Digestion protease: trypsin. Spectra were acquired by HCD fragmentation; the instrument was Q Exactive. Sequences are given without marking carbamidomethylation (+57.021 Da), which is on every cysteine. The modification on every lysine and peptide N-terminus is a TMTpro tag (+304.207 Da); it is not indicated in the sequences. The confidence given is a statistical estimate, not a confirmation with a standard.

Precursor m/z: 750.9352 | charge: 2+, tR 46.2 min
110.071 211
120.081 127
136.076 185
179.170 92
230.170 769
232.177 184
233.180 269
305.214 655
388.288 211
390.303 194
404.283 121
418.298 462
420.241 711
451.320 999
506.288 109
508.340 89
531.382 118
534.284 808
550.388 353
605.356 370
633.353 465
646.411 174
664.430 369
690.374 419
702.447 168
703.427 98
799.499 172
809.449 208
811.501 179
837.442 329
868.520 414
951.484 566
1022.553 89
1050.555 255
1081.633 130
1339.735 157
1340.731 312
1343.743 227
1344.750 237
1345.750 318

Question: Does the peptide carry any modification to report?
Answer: Nope.

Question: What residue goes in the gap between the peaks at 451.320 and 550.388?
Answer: Between the peaks lies a gap of 99.068, matching valine (V), for which the residue mass is 99.068.

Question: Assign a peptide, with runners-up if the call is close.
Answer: DNVGFNVK
Est. probability: 0.99
Also possible: none in contention

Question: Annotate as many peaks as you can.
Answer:
120.081  F immonium
305.214  cleaved tag
420.241  b1
451.320  y1
506.288  a2
534.284  b2
550.388  y2
605.356  a3
633.353  b3
664.430  y3
690.374  b4
809.449  a5
811.501  y4
837.442  b5
868.520  y5
951.484  b6
1022.553  a7
1050.555  b7
1081.633  y7

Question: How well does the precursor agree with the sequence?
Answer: Since the calculated m/z is 750.9369, the error works out to -2.3 ppm.

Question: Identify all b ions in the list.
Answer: b1, b2, b3, b4, b5, b6 and b7.